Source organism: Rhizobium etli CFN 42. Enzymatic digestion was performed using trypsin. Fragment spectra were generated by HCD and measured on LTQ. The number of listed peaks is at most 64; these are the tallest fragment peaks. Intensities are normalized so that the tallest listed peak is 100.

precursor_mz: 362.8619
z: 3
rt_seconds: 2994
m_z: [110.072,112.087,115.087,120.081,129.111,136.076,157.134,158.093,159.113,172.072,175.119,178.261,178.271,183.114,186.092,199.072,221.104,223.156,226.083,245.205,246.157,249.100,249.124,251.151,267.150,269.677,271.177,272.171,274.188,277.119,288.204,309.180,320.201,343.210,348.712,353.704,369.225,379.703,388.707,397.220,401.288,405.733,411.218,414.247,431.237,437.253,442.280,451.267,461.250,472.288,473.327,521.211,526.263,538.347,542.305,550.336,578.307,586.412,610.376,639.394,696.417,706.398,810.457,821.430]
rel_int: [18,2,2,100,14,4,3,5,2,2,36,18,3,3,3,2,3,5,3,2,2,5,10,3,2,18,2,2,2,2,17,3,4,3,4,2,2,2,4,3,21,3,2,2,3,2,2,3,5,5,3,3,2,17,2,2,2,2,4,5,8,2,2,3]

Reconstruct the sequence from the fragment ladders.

From precursor m/z 362.8619 and charge 3+, the neutral mass comes to 1085.564 Da.

The y series goes from the C-terminus, and its starting value is water plus a proton (19.018):
y1 175.119: +156.101 = R
y2 288.204: +113.085 = L/I
y3 401.288: +113.084 = L/I
y4 538.347: +137.059 = H
y5 639.394: +101.047 = T
y6 696.417: +57.023 = G
y7 810.457: +114.040 = N
From the final y ion to the full peptide (MH+): 276.11 = a gap consistent with E + F

Partial sequence: [276.11 Da]NGTHLLR. Any L could be I.

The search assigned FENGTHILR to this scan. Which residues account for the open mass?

Gap 276.11 -> FE (276.111)
Calculated mass 1085.562 Da; observed 1085.564 Da.

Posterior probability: 0.99
Fragment assignments:
- immonium H, 110.072
- immonium R-NH3, 112.087
- immonium F, 120.081
- y1-NH3, 158.093
- int NG, 172.072
- y1, 175.119
- int HI-CO, 223.156
- a2, 249.124
- int HI, 251.151
- y4++, 269.677
- y2-NH3, 271.177
- b2, 277.119
- y2, 288.204
- y5++, 320.201
- y6++, 348.712
- y7-NH3++, 397.220
- y3, 401.288
- y7++, 405.733
- y8-H2O++, 461.250
- y4, 538.347
- y5, 639.394
- y6, 696.417
- y7, 810.457